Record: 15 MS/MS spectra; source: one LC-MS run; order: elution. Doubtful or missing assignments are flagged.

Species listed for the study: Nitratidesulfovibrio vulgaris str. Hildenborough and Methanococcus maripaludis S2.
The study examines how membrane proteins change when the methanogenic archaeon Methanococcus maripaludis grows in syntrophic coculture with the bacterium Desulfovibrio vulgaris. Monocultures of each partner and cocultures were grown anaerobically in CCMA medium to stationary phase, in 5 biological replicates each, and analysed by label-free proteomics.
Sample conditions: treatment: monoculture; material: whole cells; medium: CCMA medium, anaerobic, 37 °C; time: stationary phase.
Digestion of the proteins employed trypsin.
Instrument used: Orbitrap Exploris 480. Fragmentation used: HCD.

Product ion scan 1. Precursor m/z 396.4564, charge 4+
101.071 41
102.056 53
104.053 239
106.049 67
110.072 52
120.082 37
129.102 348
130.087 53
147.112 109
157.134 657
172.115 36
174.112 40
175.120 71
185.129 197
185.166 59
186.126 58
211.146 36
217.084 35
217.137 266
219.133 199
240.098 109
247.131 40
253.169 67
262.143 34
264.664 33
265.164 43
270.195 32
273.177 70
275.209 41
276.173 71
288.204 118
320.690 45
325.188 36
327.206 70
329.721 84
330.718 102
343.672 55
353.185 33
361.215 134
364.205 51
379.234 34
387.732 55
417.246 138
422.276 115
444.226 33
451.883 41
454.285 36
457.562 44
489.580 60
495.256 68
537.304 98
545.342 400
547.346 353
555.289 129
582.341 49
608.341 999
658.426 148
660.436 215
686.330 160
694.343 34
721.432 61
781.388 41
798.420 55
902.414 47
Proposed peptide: VLRPSQSEMGHVDK (99%)
Monoisotopic mass: 1581.7933 Da; Explained intensity: 22%; Observed mass: 1581.796 Da
Fragment ions:
- 101.071: Q immonium
- 102.056: E immonium
- 104.053: M immonium
- 110.072: H immonium
- 129.102: y1-H2O
- 130.087: y1-NH3
- 147.112: y1
- 185.166: a2
- 262.143: y2
- 343.672: y6^2
- 361.215: y3
- 457.562: y12^3
- 495.256: y13^3
- 555.289: y5
- 686.330: y6
- 902.414: y8

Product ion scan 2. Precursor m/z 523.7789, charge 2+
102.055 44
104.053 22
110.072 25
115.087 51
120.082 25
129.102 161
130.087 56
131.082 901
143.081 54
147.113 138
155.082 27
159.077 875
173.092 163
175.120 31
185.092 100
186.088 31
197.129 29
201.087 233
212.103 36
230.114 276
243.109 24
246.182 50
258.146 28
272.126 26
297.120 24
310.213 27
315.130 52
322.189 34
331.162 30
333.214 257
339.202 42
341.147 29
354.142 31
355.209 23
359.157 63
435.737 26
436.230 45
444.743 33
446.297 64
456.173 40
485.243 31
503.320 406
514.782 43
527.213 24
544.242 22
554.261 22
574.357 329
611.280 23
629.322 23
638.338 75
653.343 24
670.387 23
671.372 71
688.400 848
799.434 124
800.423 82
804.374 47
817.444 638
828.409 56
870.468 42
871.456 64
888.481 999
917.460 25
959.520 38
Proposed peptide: SAAENAGLSVK (99%)
Monoisotopic mass: 1045.5404 Da; Explained intensity: 91%; Observed mass: 1045.543 Da
Fragment ions:
- 102.055: E immonium
- 115.087: int. AA-CO
- 129.102: y1-H2O
- 130.087: y1-NH3
- 131.082: a2
- 143.081: int. AA
- 147.113: y1
- 159.077: b2
- 173.092: int. AE-CO
- 186.088: int. NA
- 201.087: int. AE
- 212.103: b3-H2O
- 230.114: b3
- 243.109: int. NAG
- 246.182: y2
- 258.146: int. GLS
- 272.126: int. AAE
- 297.120: int. AEN-H2O
- 315.130: int. AEN
- 331.162: a4
- 333.214: y3
- 341.147: b4-H2O
- 359.157: b4
- 435.737: y9-H2O^2
- 436.230: y9-NH3^2
- 444.743: y9^2
- 446.297: y4
- 456.173: b5-NH3
- 503.320: y5
- 527.213: b6-NH3
- 544.242: b6
- 574.357: y6
- 670.387: y7-H2O
- 671.372: y7-NH3
- 688.400: y7
- 799.434: y8-H2O
- 800.423: y8-NH3
- 817.444: y8
- 870.468: y9-H2O
- 871.456: y9-NH3
- 888.481: y9
- 959.520: y10

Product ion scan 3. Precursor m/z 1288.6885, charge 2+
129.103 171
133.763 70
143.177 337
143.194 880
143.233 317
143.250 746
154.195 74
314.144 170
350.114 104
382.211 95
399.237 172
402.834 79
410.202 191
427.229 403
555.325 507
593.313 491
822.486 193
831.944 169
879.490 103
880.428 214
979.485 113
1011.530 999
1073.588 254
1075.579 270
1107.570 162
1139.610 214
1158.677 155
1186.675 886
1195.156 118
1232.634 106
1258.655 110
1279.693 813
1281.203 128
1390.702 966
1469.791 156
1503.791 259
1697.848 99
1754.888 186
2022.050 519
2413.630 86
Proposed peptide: IGQGAKPGIGGHLPGEKVSAEVSMTR (90%)
Monoisotopic mass: 2575.3541 Da; Explained intensity: 70%; Observed mass: 2575.362 Da
Fragment ions:
- 314.144: int. GQGA
- 382.211: int. PGIGG
- 399.237: a5
- 410.202: b5-NH3
- 427.229: b5
- 555.325: b6
- 593.313: y5
- 822.486: b9
- 880.428: y8
- 979.485: y9
- 1011.530: y20^2
- 1073.588: b12
- 1075.579: y21^2
- 1107.570: y10
- 1139.610: y23^2
- 1158.677: a13
- 1186.675: b13
- 1279.693: prec-H2O^2
- 1390.702: y13
- 1469.791: b16
- 1503.791: y14
- 1697.848: y16
- 1754.888: y17
- 2022.050: y20

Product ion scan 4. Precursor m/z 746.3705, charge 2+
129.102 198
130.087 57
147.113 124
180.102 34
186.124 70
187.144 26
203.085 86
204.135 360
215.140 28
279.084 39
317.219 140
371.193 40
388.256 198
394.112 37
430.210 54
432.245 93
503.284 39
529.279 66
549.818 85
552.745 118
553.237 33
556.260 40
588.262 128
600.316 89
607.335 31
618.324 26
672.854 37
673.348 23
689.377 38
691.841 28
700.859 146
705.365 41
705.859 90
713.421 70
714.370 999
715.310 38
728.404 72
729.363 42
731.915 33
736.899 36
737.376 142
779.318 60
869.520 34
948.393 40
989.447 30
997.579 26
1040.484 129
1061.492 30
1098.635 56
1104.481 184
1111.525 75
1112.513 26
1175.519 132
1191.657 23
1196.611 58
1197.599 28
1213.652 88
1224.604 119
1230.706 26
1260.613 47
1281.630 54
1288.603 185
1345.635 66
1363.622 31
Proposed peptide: M(ox)MDTQRPLDALGK (90%); MM(ox)DTQRPLDALGK (10%)
Monoisotopic mass: 1490.7221 Da; Explained intensity: 71%; Observed mass: 1490.726 Da
Fragment ions under the best match:
- 129.102: y1-H2O
- 130.087: y1-NH3
- 147.113: y1
- 186.124: y2-H2O
- 204.135: y2
- 279.084: b2
- 317.219: y3
- 388.256: y4
- 394.112: b3
- 503.284: y5
- 549.818: y10^2
- 552.745: b9^2
- 588.262: b10^2
- 607.335: y11^2
- 672.854: y12^2
- 713.421: y7
- 714.370: prec-CH4SO^2
- 779.318: b6
- 869.520: y8
- 989.447: b8
- 997.579: y9
- 1040.484: b9-CH4SO
- 1098.635: y10
- 1104.481: b9
- 1111.525: b10-CH4SO
- 1175.519: b10
- 1213.652: y11
- 1224.604: b11-CH4SO
- 1260.613: a11
- 1281.630: b12-CH4SO
- 1288.603: b11
- 1345.635: b12

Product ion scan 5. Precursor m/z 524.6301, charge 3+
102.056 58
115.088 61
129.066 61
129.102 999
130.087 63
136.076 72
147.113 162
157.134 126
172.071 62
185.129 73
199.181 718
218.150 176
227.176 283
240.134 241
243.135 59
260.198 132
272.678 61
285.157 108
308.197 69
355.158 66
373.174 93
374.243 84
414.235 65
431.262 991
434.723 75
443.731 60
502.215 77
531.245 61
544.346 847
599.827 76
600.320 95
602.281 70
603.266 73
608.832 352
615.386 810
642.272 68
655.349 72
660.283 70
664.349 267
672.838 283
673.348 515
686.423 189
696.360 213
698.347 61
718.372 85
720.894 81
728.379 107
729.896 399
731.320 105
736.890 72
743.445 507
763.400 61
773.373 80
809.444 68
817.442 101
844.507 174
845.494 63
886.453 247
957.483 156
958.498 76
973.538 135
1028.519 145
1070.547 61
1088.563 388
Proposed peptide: ILEKDETGAALGNLK (99%)
Monoisotopic mass: 1570.8566 Da; Explained intensity: 80%; Observed mass: 1570.868 Da
Fragment ions:
- 102.056: E immonium
- 129.066: int. GA
- 129.102: y1-H2O
- 130.087: y1-NH3
- 147.113: y1
- 157.134: int. AL-CO
- 172.071: int. GN
- 185.129: int. AL
- 199.181: a2
- 227.176: b2
- 243.135: int. LE
- 260.198: y2
- 272.678: y5^2
- 285.157: int. LGN
- 308.197: y6^2
- 373.174: int. EKD
- 374.243: y3
- 414.235: y4-NH3
- 431.262: y4
- 434.723: b8-H2O^2
- 443.731: b8^2
- 502.215: int. EKDE
- 544.346: y5
- 599.827: b12^2
- 600.320: y12-NH3^2
- 608.832: y12^2
- 615.386: y6
- 664.349: y13-H2O^2
- 673.348: y13^2
- 686.423: y7
- 720.894: y14-H2O^2
- 728.379: b6
- 729.896: y14^2
- 743.445: y8
- 886.453: b8
- 957.483: b9
- 973.538: y10
- 1028.519: b10
- 1070.547: y11-H2O
- 1088.563: y11

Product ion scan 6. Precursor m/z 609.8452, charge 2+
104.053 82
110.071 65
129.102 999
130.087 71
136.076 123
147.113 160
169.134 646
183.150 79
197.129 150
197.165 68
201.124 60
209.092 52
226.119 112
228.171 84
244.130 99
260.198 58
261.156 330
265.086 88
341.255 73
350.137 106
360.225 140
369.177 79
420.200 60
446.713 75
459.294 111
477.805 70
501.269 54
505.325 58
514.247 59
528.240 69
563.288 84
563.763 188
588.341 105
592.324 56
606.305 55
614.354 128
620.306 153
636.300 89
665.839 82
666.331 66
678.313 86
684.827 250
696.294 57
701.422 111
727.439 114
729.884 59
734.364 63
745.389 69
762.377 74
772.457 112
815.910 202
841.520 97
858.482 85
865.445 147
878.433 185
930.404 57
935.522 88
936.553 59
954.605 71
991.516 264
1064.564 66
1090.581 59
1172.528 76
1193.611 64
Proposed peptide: KVISLDGKLMD (99%)
Monoisotopic mass: 1217.6690 Da; Explained intensity: 16%; Observed mass: 1217.676 Da
Fragment ions:
- 104.053: M immonium
- 228.171: b2
- 265.086: y2
- 341.255: b3
- 477.805: b9^2
- 563.288: y5
- 678.313: y6
- 841.520: b8
- 878.433: y8
- 954.605: b9
- 991.516: y9
- 1090.581: y10

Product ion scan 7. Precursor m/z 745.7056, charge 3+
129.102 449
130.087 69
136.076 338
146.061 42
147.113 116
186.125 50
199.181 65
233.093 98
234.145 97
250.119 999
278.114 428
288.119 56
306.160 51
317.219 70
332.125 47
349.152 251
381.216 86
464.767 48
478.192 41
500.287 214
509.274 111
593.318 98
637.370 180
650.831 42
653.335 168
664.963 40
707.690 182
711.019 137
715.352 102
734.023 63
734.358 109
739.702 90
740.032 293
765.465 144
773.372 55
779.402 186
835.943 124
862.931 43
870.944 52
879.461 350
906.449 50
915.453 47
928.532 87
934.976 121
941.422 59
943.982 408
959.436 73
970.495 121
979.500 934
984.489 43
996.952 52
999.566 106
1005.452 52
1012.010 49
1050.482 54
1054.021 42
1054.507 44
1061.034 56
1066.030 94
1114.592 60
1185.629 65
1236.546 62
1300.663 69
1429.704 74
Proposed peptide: NYAESLKEDADAYKKQFSK (99%)
Monoisotopic mass: 2234.0855 Da; Explained intensity: 84%; Observed mass: 2234.095 Da
Fragment ions:
- 129.102: y1-H2O
- 130.087: y1-NH3
- 136.076: Y immonium
- 147.113: y1
- 234.145: y2
- 250.119: a2
- 278.114: b2
- 288.119: int. AES
- 332.125: b3-NH3
- 349.152: b3
- 381.216: y3
- 464.767: y7^2
- 478.192: b4
- 500.287: y8^2
- 509.274: y4
- 593.318: y10^2
- 637.370: y5
- 650.831: y11^2
- 653.335: y17^3
- 707.690: y18^3
- 715.352: y12^2
- 739.702: prec-H2O^3
- 740.032: prec-NH3^3
- 765.465: y6
- 779.402: y13^2
- 835.943: y14^2
- 870.944: y15-NH3^2
- 879.461: y15^2
- 928.532: y7
- 934.976: y16-H2O^2
- 943.982: y16^2
- 970.495: y17-H2O^2
- 979.500: y17^2
- 999.566: y8
- 1050.482: b9
- 1061.034: y18^2
- 1114.592: y9
- 1185.629: y10
- 1236.546: b11
- 1300.663: y11
- 1429.704: y12

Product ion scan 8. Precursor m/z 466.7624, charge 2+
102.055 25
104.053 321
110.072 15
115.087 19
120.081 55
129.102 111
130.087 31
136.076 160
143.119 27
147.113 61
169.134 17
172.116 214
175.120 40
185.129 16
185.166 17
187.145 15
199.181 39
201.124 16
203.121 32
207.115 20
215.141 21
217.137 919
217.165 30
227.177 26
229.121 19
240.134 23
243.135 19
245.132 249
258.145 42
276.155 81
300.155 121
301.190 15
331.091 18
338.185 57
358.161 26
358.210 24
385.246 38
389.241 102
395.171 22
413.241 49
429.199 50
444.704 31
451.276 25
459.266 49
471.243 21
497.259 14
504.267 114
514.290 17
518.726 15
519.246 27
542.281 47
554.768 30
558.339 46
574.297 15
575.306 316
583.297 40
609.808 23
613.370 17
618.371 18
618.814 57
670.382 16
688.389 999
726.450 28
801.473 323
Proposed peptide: MLLADLEK (50%); MILADLEK (50%)
Observed mass: 931.510 Da
Fragment ions under the best match:
- 102.055: E immonium
- 104.053: M immonium
- 129.102: y1-H2O
- 130.087: y1-NH3
- 147.113: y1
- 185.129: int. LA
- 199.181: int. LL-CO
- 201.124: int. DL-CO
- 215.141: int. LE-CO
- 217.137: a2
- 227.177: int. LL
- 229.121: int. DL
- 243.135: int. LE
- 245.132: b2
- 258.145: y2-H2O
- 276.155: y2
- 300.155: int. LAD
- 358.161: int. DLE
- 389.241: y3
- 413.241: int. LLAD
- 429.199: int. ADLE
- 504.267: y4
- 575.306: y5
- 670.382: y6-H2O
- 688.389: y6
- 801.473: y7

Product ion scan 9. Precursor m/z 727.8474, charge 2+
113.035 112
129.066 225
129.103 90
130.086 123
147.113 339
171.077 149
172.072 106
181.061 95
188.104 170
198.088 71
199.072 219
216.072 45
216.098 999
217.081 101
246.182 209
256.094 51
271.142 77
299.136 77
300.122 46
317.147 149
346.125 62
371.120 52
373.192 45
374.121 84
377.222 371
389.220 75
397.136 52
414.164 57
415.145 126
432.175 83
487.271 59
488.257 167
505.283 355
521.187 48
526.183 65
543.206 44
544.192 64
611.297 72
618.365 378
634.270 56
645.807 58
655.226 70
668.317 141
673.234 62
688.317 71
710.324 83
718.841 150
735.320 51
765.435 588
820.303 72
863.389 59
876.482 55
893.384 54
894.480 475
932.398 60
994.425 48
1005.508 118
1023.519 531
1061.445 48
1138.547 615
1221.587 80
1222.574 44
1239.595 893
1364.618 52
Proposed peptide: TNTDEEFLQMVK (99%)
Monoisotopic mass: 1453.6759 Da; Explained intensity: 84%; Observed mass: 1453.680 Da
Fragment ions:
- 129.103: y1-H2O
- 130.086: y1-NH3
- 147.113: y1
- 188.104: a2
- 198.088: b2-H2O
- 199.072: b2-NH3
- 216.098: b2
- 217.081: int. TD
- 246.182: y2
- 299.136: b3-H2O
- 300.122: b3-NH3
- 317.147: b3
- 346.125: int. TDE
- 373.192: int. LQM
- 374.121: int. DEE
- 377.222: y3
- 389.220: int. FLQ
- 414.164: b4-H2O
- 415.145: b4-NH3
- 432.175: b4
- 487.271: y4-H2O
- 488.257: y4-NH3
- 505.283: y4
- 521.187: int. DEEF
- 543.206: b5-H2O
- 544.192: b5-NH3
- 611.297: y10-H2O^2
- 618.365: y5
- 668.317: y11-H2O^2
- 673.234: b6-NH3
- 718.841: prec-H2O^2
- 765.435: y6
- 820.303: b7-NH3
- 894.480: y7
- 932.398: b8-H2O
- 1005.508: y8-H2O
- 1023.519: y8
- 1061.445: b9-NH3
- 1138.547: y9
- 1221.587: y10-H2O
- 1222.574: y10-NH3
- 1239.595: y10

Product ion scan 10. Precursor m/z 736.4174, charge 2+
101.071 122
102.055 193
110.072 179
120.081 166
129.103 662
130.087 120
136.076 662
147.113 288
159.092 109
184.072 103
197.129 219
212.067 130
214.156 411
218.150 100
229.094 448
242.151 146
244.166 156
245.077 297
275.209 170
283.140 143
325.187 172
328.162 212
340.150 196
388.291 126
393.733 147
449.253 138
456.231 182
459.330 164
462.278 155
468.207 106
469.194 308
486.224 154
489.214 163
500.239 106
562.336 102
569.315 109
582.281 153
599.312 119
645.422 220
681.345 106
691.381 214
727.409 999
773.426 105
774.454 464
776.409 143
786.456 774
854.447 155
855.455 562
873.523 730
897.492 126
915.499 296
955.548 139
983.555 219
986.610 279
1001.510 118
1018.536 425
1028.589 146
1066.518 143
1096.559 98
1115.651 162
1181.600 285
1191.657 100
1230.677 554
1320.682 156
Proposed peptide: QLDEIVEWALKK (99%)
Monoisotopic mass: 1470.8082 Da; Explained intensity: 45%; Observed mass: 1470.820 Da
Fragment ions:
- 101.071: a1
- 102.055: E immonium
- 129.103: y1-H2O
- 130.087: y1-NH3
- 147.113: y1
- 159.092: W immonium
- 214.156: a2
- 242.151: b2
- 275.209: y2
- 340.150: b3-NH3
- 388.291: y3
- 459.330: y4
- 468.207: b4-H2O
- 469.194: b4-NH3
- 486.224: b4
- 582.281: b5-NH3
- 599.312: b5
- 681.345: b6-NH3
- 727.409: prec-H2O^2
- 774.454: y6
- 873.523: y7
- 986.610: y8
- 1066.518: b9-H2O
- 1115.651: y9
- 1230.677: y10
Likely co-fragmented peptide: NNVPTHLIEYIEPNIMIAK/3 at m/z 737.06, with y2 218.150, b2 229.094, b3 328.162, y4 462.278, b7 776.409, y7 786.456, y8 915.499, b9 1018.536, y9 1028.589, b10 1181.600, y10 1191.657

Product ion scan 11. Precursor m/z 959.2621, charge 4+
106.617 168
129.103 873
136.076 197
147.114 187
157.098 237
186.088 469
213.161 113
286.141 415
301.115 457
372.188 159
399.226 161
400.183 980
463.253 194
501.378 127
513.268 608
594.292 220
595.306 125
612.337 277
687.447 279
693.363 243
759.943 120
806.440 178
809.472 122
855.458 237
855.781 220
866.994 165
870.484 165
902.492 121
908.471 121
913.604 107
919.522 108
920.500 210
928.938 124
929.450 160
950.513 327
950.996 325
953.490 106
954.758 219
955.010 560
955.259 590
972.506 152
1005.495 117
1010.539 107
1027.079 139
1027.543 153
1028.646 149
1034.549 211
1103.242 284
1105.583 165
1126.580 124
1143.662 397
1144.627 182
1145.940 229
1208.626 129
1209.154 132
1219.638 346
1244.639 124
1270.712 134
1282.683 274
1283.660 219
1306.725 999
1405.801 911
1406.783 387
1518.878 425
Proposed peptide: GVEIKTEILEGTPSKEIVEYAEAKNADLIVMGTTGK (99%)
Monoisotopic mass: 3833.0020 Da; Explained intensity: 40%; Observed mass: 3833.019 Da
Fragment ions:
- 129.103: a2
- 136.076: Y immonium
- 147.114: y1
- 157.098: b2
- 286.141: b3
- 399.226: b4
- 463.253: y5
- 594.292: y6
- 693.363: y7
- 806.440: y8
- 855.458: y24^3
- 870.484: b8
- 902.492: y9-NH3
- 919.522: y9
- 954.758: prec-H2O^4
- 955.010: prec-NH3^4
- 955.259: prec-NH3^4 13C
- 972.506: b27^3
- 1034.549: y10
- 1103.242: y31^3
- 1105.583: y11
- 1126.580: y21^2
- 1145.940: y32^3
- 1208.626: b22^2
- 1219.638: y12
- 1270.712: b12
- 1282.683: y24^2
Likely co-fragmented peptide: NADVIVYDDLIGEKLLK/2 at m/z 959.54, with b2 186.088, b3 301.115, b4 400.183, y4 501.378, b5 513.268, b6 612.337, y6 687.447, y10 1143.662, y11 1306.725, y12 1405.801, y13 1518.878

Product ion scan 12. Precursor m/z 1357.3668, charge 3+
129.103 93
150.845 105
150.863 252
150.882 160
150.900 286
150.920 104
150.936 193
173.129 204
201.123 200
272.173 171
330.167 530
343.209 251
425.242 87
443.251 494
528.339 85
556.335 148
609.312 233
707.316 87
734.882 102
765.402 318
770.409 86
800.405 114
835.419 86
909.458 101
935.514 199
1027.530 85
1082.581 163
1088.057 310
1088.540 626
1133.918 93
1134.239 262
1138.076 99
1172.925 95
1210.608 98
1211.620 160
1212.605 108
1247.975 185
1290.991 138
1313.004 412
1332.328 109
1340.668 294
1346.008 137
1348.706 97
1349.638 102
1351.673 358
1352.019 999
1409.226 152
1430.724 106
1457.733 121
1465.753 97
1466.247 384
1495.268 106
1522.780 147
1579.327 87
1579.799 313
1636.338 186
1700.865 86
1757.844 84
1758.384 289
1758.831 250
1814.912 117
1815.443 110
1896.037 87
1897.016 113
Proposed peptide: SLELIDELNINGTVREVPNFYNAKEEFGIGVHEAPR (99%)
Monoisotopic mass: 4069.0545 Da; Explained intensity: 46%; Observed mass: 4069.079 Da
Fragment ions:
- 173.129: a2
- 201.123: b2
- 272.173: y2
- 330.167: b3
- 343.209: y3
- 425.242: b4-H2O
- 443.251: b4
- 528.339: a5
- 556.335: b5
- 609.312: y5
- 707.316: int. PNFYNA
- 734.882: y13^2
- 765.402: y7
- 770.409: y14^2
- 800.405: b7
- 935.514: y9
- 1027.530: b9
- 1082.581: y10
- 1211.620: y11
- 1340.668: y12
- 1351.673: prec-NH3^3
- 1352.019: prec-NH3^3 13C
- 1465.753: y26^2
- 1522.780: y14-NH3
- 1757.844: y31^2
- 1896.037: b17

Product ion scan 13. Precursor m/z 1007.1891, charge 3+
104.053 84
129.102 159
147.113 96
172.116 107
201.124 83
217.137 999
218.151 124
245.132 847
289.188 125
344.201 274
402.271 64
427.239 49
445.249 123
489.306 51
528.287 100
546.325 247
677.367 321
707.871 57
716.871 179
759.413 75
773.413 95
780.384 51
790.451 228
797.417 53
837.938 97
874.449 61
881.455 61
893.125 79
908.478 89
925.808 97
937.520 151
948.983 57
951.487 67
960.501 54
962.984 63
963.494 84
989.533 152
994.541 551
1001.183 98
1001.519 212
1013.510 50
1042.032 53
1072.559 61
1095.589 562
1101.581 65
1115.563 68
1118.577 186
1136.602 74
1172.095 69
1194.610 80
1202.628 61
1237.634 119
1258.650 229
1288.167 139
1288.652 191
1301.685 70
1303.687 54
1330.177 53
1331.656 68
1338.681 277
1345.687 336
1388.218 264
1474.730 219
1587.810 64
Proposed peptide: MIVTTSDKIEGKEIESYTGFIMGSLAAK (99%)
Monoisotopic mass: 3018.5294 Da; Explained intensity: 86%; Observed mass: 3018.545 Da
Fragment ions:
- 104.053: M immonium
- 129.102: y1-H2O
- 147.113: y1
- 201.124: y2-NH3
- 217.137: a2
- 218.151: y2
- 245.132: b2
- 289.188: y3
- 344.201: b3
- 402.271: y4
- 427.239: b4-H2O
- 445.249: b4
- 489.306: y5
- 528.287: b5-H2O
- 546.325: y6
- 677.367: y7
- 707.871: b13-H2O^2
- 716.871: b13^2
- 773.413: b14^2
- 790.451: y8
- 837.938: b15^2
- 881.455: b16^2
- 925.808: y26^3
- 937.520: y9
- 951.487: y18^2
- 962.984: b17^2
- 989.533: b9
- 994.541: y10
- 1001.183: prec-H2O^3
- 1001.519: prec-NH3^3
- 1013.510: b18^2
- 1072.559: y20^2
- 1095.589: y11
- 1115.563: b20^2
- 1118.577: b10
- 1136.602: y21^2
- 1172.095: b21^2
- 1258.650: y12
- 1288.167: y24^2
- 1303.687: b12
- 1330.177: y25-NH3^2
- 1338.681: y25^2
- 1345.687: y13
- 1388.218: y26^2
- 1474.730: y14
- 1587.810: y15

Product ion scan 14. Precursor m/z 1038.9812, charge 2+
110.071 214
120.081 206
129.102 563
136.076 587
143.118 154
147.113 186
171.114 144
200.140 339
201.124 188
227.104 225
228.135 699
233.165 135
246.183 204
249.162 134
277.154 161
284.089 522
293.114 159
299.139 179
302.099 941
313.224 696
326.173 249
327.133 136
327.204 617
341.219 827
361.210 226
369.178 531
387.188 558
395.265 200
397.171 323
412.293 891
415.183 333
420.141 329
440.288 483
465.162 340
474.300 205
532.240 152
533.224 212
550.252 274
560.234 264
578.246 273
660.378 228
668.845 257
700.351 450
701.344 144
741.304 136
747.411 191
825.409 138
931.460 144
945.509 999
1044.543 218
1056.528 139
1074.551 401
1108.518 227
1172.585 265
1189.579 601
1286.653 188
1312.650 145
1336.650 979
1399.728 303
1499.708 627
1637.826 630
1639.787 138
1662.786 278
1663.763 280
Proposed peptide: EGDIYYFDEPTSWLDVK (99%)
Monoisotopic mass: 2075.9364 Da; Explained intensity: 46%; Observed mass: 2075.948 Da
Fragment ions:
- 120.081: F immonium
- 129.102: y1-H2O
- 136.076: Y immonium
- 147.113: y1
- 246.183: y2
- 284.089: b3-H2O
- 302.099: b3
- 361.210: y3
- 387.188: a4
- 397.171: b4-H2O
- 415.183: b4
- 474.300: y4
- 550.252: a5
- 560.234: b5-H2O
- 578.246: b5
- 660.378: y5
- 741.304: b6
- 747.411: y6
- 945.509: y8
- 1056.528: y9-H2O
- 1074.551: y9
- 1189.579: y10
- 1336.650: y11
- 1499.708: y12
- 1662.786: y13

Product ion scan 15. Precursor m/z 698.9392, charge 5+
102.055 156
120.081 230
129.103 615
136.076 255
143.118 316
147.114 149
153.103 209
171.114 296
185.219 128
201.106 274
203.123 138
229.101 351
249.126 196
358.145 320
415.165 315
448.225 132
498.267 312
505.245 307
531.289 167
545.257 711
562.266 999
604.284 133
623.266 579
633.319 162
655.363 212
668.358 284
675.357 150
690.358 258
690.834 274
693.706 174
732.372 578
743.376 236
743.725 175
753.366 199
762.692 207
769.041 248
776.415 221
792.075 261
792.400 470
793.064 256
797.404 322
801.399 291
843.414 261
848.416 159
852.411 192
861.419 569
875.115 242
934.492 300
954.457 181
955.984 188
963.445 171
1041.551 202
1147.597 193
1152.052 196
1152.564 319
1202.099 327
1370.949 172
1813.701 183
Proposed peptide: M(ox)FGRDPKDPFSEIFKVFGMGVPMEGLGGPM(ox)GK (90%)
Monoisotopic mass: 3489.6593 Da; Explained intensity: 49%; Observed mass: 3489.660 Da
Fragment ions:
- 102.055: E immonium
- 120.081: F immonium
- 129.103: y1-H2O
- 147.114: y1
- 358.145: int. PME
- 415.165: int. PMEG
- 448.225: y4
- 498.267: y6-CH4SO
- 505.245: y5
- 545.257: y11^2
- 562.266: y6
- 604.284: b10^2
- 623.266: b5
- 675.357: y7
- 732.372: y8
- 801.399: b21^3
- 843.414: y24^3
- 848.416: b7
- 861.419: y9
- 955.984: b16^2
- 963.445: b8
- 1152.052: b20^2
- 1152.564: b20^2 13C